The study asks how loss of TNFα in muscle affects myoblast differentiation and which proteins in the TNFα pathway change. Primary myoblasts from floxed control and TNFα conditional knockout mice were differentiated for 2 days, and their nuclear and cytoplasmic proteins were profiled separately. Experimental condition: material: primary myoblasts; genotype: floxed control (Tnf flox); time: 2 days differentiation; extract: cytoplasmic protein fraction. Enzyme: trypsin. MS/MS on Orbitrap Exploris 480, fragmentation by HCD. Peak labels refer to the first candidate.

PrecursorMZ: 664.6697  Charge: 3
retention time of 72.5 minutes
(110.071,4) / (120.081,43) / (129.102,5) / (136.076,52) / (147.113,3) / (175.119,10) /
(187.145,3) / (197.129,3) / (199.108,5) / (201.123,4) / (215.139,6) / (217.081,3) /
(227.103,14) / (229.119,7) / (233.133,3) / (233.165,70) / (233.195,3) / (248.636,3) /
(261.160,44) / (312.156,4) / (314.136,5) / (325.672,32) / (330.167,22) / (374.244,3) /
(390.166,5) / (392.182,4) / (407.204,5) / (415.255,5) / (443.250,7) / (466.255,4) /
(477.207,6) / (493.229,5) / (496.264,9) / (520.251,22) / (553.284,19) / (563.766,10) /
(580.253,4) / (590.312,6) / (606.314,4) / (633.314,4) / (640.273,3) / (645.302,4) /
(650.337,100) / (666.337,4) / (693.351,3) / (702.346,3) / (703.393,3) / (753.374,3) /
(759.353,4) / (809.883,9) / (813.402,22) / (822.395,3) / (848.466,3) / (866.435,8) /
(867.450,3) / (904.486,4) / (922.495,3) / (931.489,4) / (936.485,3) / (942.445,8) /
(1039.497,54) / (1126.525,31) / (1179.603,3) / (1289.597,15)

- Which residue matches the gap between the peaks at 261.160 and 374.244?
  The peaks are 113.084 apart, matching leucine or isoleucine (L/I) with residue mass 113.084.

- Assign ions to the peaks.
  y1+: 175.119
y4+: 496.264
y4++: 248.636
y5+: 553.284
y6+: 650.337
y6++: 325.672
y7+: 813.402
y7++: 407.204
y8+: 942.445
y9+: 1039.497
y9++: 520.251
y10+: 1126.525
y10++: 563.766
y11+: 1289.597
y11++: 645.302
y13++: 759.353
y14++: 809.883
b2+: 261.160
b3+: 374.244
b5+: 590.312
b6+: 703.393
b10+: 1179.603
y6-NH3+: 633.314
b7-H2O+: 848.466
a2+: 233.165
internal LT-CO: 187.145
internal LT-H2O: 197.129
internal PE-CO: 199.108
internal DL-CO: 201.123
internal LT: 215.139
internal TD: 217.081
internal PE: 227.103
internal DL: 229.119
internal LTD-H2O: 312.156
internal SPE: 314.136
internal LTD: 330.167
internal PEY: 390.166
internal DLY: 392.182
internal LTDL: 443.250
internal TDLY: 493.229
Imm-H: 110.071
Imm-F: 120.081
Imm-Y: 136.076

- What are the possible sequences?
  LFLTDLYSPEYPGPSHR [firm, 99%]